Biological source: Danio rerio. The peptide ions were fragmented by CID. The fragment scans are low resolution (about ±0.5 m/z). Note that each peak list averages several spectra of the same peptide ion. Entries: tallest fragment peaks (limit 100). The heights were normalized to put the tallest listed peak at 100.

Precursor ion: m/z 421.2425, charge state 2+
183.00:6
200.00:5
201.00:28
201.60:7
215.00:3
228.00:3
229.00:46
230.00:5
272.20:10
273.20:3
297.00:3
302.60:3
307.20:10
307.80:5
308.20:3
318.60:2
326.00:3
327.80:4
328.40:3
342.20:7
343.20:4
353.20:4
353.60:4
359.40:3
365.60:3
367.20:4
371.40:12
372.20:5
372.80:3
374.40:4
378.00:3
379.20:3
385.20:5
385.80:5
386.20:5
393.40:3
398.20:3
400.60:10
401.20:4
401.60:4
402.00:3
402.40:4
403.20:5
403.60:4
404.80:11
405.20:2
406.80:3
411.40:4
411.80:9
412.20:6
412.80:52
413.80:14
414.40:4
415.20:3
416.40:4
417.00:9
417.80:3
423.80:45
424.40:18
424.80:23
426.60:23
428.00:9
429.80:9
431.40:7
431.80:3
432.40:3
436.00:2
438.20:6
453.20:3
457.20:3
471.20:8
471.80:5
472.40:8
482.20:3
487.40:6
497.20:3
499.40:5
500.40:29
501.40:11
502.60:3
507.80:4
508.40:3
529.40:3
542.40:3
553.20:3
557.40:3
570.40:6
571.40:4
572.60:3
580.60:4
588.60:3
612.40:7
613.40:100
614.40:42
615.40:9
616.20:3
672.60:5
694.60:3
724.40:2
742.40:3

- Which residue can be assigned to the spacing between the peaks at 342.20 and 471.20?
  The residue mass of glutamate (E) is 129.04, which matches the gap of 129.00.

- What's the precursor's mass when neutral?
  840.470 Da = 2 × (m/z − 1.00728).

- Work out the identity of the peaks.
  201.00 a2 | 229.00 b2 | 272.20 y2 | 307.20 y5²⁺ | 342.20 b3 | 371.40 y3 | 471.20 b4 | 500.40 y4 | 501.40 y4+i | 570.40 b5 | 613.40 y5 | 614.40 y5+i | 742.40 y6

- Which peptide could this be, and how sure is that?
  VEIEVPR, probability 95%